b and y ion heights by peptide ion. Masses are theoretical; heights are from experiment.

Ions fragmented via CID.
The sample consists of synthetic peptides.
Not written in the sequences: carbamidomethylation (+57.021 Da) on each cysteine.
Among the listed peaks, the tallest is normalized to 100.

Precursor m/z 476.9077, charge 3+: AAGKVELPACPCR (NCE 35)
143.081;1 "b2"
175.119;1 "y1"
200.103;1 "b3"
216.605;7 "y3 2+"
278.658;1 "b6 2+"
296.620;20 "y4 2+"
328.198;1 "b4"
332.139;1 "y5 2+"
335.150;9 "y2"
335.200;9 "b7 2+"
380.665;100 "y6 2+"
383.727;28 "b8 2+"
419.245;24 "b9 2+"
432.202;85 "y3"
437.207;12 "y7 2+"
499.260;58 "b10 2+"
501.728;1 "y8 2+"
551.263;1 "y9 2+"
556.309;11 "b6"
592.233;32 "y4"
615.310;2 "y10 2+"
627.802;2 "b12 2+"
643.821;27 "y11 2+"
663.270;12 "y5"
669.393;55 "b7"
679.339;3 "y12 2+"
760.323;8 "y6"
766.446;1 "b8"
837.483;13 "b9"
873.407;1 "y7"
997.514;4 "b10"

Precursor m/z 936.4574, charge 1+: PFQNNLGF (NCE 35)
336.192;1 "y3"
373.187;25 "b3"
450.235;1 "y4"
487.230;18 "b4"
564.278;5 "y5"
601.273;23 "b5"
692.336;19 "y6"
714.357;100 "b6"
771.378;20 "b7"
839.405;7 "y7"

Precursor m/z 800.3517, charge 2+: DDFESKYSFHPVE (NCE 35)
231.061;1 "b2"
247.129;1 "y2"
344.182;34 "y3"
358.174;1 "y6 2+"
361.653;1 "b6 2+"
378.130;5 "b3"
443.185;1 "b7 2+"
481.241;8 "y4"
503.753;1 "y8 2+"
507.172;8 "b4"
547.269;5 "y9 2+"
560.235;1 "b9 2+"
594.204;8 "b5"
611.791;9 "y10 2+"
628.765;19 "b10 2+"
677.291;7 "b11 2+"
685.325;51 "y11 2+"
715.341;21 "y6"
722.299;4 "b6"
726.825;55 "b12 2+"
742.838;20 "y12 2+"
878.404;34 "y7"
885.362;13 "b7"
972.395;4 "b8"
1006.499;11 "y8"
1093.531;29 "y9"
1119.463;11 "b9"
1222.574;6 "y10"
1256.522;100 "b10"
1353.575;1 "b11"
1369.642;1 "y11"
1452.643;1 "b12"

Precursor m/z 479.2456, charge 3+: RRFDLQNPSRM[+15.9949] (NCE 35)
157.108;1 "b2 2+"
166.053;2 "y1"
205.097;1 "y3 2+"
230.643;1 "b3 2+"
253.623;4 "y4 2+"
288.156;100 "b4 2+"
310.645;1 "y5 2+"
313.210;2 "b2"
322.154;1 "y2"
344.698;4 "b5 2+"
374.674;1 "y6 2+"
408.727;8 "b6 2+"
409.186;8 "y3"
460.278;4 "b3"
465.749;15 "b7 2+"
506.239;10 "y4"
514.275;1 "b8 2+"
557.791;9 "b9 2+"
575.305;1 "b4"
620.282;5 "y5"
635.842;4 "b10 2+"
640.314;1 "y10 2+"
748.341;1 "y6"
816.448;1 "b6"
861.425;14 "y7"
930.490;1 "b7"
976.452;1 "y8"
1027.543;1 "b8"
1123.520;1 "y9"

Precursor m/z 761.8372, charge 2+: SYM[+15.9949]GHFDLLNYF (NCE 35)
251.103;1 "b2"
329.150;12 "y2"
370.147;1 "b6 2+"
398.138;1 "b3"
443.193;6 "y3"
455.159;1 "b4"
484.203;2 "b8 2+"
540.745;3 "b9 2+"
556.277;5 "y4"
563.272;1 "y9 2+"
592.218;3 "b5"
597.766;16 "b10 2+"
636.790;3 "y10 2+"
669.361;3 "y5"
679.298;100 "b11 2+"
718.321;3 "y11 2+"
739.287;12 "b6"
784.388;1 "y6"
854.314;4 "b7"
931.456;1 "y7"
967.398;11 "b8"
1068.515;1 "y8"
1080.482;23 "b9"
1125.536;1 "y9"
1194.525;23 "b10"
1272.572;1 "y10"
1357.588;1 "b11"

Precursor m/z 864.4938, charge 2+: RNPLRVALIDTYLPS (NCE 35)
271.151;1 "b2"
316.187;1 "y3"
368.204;1 "b3"
404.251;1 "b7 2+"
460.793;2 "b8 2+"
479.250;1 "y4"
481.288;2 "b4"
517.335;5 "b9 2+"
574.849;100 "b10 2+"
580.298;1 "y5"
624.353;1 "y11 2+"
625.372;5 "b11 2+"
637.389;1 "b5"
695.325;2 "y6"
706.904;13 "b12 2+"
729.422;1 "y13 2+"
736.458;1 "b6"
763.446;32 "b13 2+"
786.443;1 "y14 2+"
807.495;4 "b7"
808.409;11 "y7"
811.972;11 "b14 2+"
920.579;1 "b8"
921.493;1 "y8"
992.530;2 "y9"
1033.663;1 "b9"
1091.598;1 "y10"
1148.690;2 "b10"
1247.699;1 "y11"
1249.738;1 "b11"
1360.783;1 "y12"
1412.801;1 "b12"
1457.836;2 "y13"
1525.885;1 "b13"
1571.879;1 "y14"

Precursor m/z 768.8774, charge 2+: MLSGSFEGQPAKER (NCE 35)
245.132;2 "b2"
304.162;8 "y2"
332.164;3 "b3"
389.185;1 "b4"
393.217;1 "y7 2+"
432.257;7 "y3"
457.738;3 "y8 2+"
476.217;4 "b5"
503.294;5 "y4"
531.272;31 "y9 2+"
574.788;9 "y10 2+"
600.346;100 "y5"
603.299;22 "y11 2+"
617.300;1 "b12 2+"
623.286;4 "b6"
646.815;80 "y12 2+"
681.822;2 "b13 2+"
703.357;16 "y13 2+"
728.405;10 "y6"
752.328;17 "b7"
785.426;58 "y7"
809.350;4 "b8"
914.469;30 "y8"
937.408;12 "b9"
1034.461;1 "b10"
1061.537;20 "y9"
1105.498;4 "b11"
1148.569;5 "y10"
1205.591;6 "y11"
1233.593;3 "b12"
1292.623;15 "y12"
1362.636;12 "b13"
1405.707;1 "y13"